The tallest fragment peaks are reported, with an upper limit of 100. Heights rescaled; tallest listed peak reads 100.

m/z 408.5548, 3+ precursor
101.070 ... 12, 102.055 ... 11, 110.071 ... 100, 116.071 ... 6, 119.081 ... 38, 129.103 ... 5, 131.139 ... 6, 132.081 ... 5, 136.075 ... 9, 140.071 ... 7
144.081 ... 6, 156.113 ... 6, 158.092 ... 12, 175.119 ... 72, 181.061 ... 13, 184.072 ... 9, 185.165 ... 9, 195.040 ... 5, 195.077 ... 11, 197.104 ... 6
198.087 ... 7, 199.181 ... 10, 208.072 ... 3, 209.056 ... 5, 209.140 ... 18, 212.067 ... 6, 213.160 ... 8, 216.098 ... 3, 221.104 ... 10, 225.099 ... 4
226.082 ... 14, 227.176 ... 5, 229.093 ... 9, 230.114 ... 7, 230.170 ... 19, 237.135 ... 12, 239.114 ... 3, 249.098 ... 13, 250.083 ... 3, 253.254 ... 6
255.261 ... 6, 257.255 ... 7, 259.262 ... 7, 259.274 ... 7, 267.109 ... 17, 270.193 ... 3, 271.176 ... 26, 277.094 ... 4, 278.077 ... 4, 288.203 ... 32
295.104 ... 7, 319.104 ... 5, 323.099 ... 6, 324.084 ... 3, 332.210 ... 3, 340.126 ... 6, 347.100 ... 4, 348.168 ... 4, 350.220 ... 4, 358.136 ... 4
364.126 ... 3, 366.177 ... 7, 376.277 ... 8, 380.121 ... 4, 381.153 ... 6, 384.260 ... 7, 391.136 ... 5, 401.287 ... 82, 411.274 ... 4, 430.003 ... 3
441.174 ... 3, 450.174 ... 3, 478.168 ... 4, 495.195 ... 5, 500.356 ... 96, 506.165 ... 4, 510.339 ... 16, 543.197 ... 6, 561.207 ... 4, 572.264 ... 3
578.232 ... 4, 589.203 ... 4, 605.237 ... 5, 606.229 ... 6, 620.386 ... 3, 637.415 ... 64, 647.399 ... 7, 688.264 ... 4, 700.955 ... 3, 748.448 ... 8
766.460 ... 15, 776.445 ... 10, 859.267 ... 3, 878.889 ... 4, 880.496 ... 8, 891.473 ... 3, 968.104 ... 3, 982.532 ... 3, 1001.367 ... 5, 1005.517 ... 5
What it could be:
- TQNNEHVLLR	0.99
Mods: none
Chemical formula: C51H86N18O17
Mass error: +0.6 ppm
Backbone bonds with an ion: 8 of 9
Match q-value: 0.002
Species: Mytilus galloprovincialis
Observed mass: 1222.643 Da
Stretches of unproven order: T1-Q2
Peaks accounted for:
175.119,y1
288.203,y2
401.287,y3
500.356,y4
637.415,y5
766.460,y6
880.496,y7
230.114,b2
158.092,y1-NH3
270.193,y2-H2O
271.176,y2-NH3
384.260,y3-NH3
620.386,y5-NH3
748.448,y6-H2O
441.174,b4-NH3
185.165,VL-CO internal
199.181,LL-CO internal
209.140,HV-CO internal
213.160,VL internal
227.176,LL internal
229.093,NN internal
237.135,HV internal
239.114,EH-CO internal
249.098,EH-H2O internal
267.109,EH internal
340.126,NNE-H2O internal
348.168,EHV-H2O internal
350.220,HVL internal
358.136,NNE internal
366.177,EHV internal
381.153,NEH internal
495.195,NNEH internal
101.070,imm. Q
102.055,imm. E
110.071,imm. H

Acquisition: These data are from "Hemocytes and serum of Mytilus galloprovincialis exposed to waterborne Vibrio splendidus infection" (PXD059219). Taxon: Mytilus galloprovincialis. Conditions of this sample: run type: fraction series; material: hemocytes; tmt mix: 5 control and 5 Vibrio splendidus infected pools; fraction: high pH fraction 1. Protein cleavage by trypsin. Data were collected on LTQ Orbitrap Elite.